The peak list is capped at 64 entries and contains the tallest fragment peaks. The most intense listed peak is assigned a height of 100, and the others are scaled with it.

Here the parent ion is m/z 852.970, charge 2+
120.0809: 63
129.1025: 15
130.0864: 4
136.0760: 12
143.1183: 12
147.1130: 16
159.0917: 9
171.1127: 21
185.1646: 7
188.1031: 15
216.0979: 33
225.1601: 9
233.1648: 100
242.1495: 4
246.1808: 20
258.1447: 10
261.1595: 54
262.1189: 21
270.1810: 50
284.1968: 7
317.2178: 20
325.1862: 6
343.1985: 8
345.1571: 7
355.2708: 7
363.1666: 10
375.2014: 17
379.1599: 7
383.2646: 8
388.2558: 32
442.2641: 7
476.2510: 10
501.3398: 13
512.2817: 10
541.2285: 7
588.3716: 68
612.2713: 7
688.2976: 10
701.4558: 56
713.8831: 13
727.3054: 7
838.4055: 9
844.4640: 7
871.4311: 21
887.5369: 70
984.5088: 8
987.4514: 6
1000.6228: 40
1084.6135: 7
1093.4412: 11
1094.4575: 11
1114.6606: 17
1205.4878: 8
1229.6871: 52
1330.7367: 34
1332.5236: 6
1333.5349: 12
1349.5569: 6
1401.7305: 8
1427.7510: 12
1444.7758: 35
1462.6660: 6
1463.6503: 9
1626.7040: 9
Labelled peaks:
ion	m/z
a2	233.1648
y8	887.5369
y6	588.3716
F immonium	120.0809
y7	701.4558
b2	261.1595
y11	1229.6871
y9	1000.6228
y13	1444.7758
y12	1330.7367
internal NT	216.0979
y4	388.2558
internal FN	262.1189
internal AV	171.1127
y3	317.2178
y2	246.1808
y10	1114.6606
b3	375.2014
y1	147.1130
internal NT-CO	188.1031
y1-H2O	129.1025
y13-H2O++	713.8831
y5	501.3398
internal AV-CO	143.1183
y13-NH3	1427.7510
internal FNT	363.1666
b6-NH3	688.2976
b4	476.2510
W immonium	159.0917
internal SLAA	343.1985
internal FNT-H2O	345.1571
parent-NH3++	844.4640
b8-NH3	987.4514
y1-NH3	130.0864
internal AAV	242.1495
Rank 1: IFNTN(deam)NLWISLAAVK, secure
Formula: C80H125N19O22 | Calculated mass: 1703.9247 Da | Protein match: UTP--glucose-1-phosphate uridylyltransferase (UGP2, Q16851) | Order taken from the database: I1-F2

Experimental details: Organism of origin: Homo sapiens. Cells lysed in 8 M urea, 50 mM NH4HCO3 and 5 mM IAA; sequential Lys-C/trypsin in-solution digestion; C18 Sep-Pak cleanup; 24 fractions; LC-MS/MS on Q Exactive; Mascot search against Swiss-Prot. Ions fragmented via HCD.